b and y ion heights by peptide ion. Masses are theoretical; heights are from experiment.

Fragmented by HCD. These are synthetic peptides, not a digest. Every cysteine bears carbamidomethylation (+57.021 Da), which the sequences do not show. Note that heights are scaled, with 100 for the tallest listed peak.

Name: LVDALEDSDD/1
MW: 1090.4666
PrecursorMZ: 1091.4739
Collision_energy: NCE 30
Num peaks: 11
213.160 27 b2
249.072 7 y2
328.187 83 b3
336.104 6 y3
399.224 100 b4
451.131 10 y4
512.308 28 b5
580.173 11 y5
641.350 8 b6
693.257 10 y6
756.377 9 b7

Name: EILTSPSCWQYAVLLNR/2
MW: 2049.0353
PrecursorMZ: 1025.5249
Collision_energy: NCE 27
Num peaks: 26
175.119 6 y1
243.134 27 b2
289.162 15 y2
356.218 14 b3
402.246 16 y3
457.266 8 b4
515.330 34 y4
544.298 4 b5
614.398 9 y5
661.837 4 y10++
685.436 17 y6
753.880 55 y12++
797.396 25 y13++
847.920 4 y14++
848.499 16 y7
904.462 5 y15++
961.004 2 y16++
976.557 14 y8
1162.637 12 y9
1322.667 9 y10
1409.699 8 y11
1436.651 2 b12
1506.752 100 y12
1593.784 33 y13
1694.832 19 y14
1807.916 3 y15

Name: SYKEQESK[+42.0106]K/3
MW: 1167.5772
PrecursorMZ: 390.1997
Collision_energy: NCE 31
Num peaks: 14
147.113 38 y1
251.103 8 b2
317.218 48 y2
379.198 2 b3
404.250 82 y3
459.748 100 y7++
508.240 13 b4
533.293 35 y4
541.280 21 y8++
636.299 3 b5
661.352 25 y5
765.341 2 b6
790.394 88 y6
918.489 3 y7

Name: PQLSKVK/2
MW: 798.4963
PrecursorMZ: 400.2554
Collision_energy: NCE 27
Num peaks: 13
147.113 31 y1
226.119 78 b2
246.181 13 y2
327.203 4 b6++
339.203 18 b3
351.729 4 y6++
374.276 4 y3
426.235 9 b4
461.308 24 y4
554.330 13 b5
574.392 100 y5
653.398 16 b6
702.451 60 y6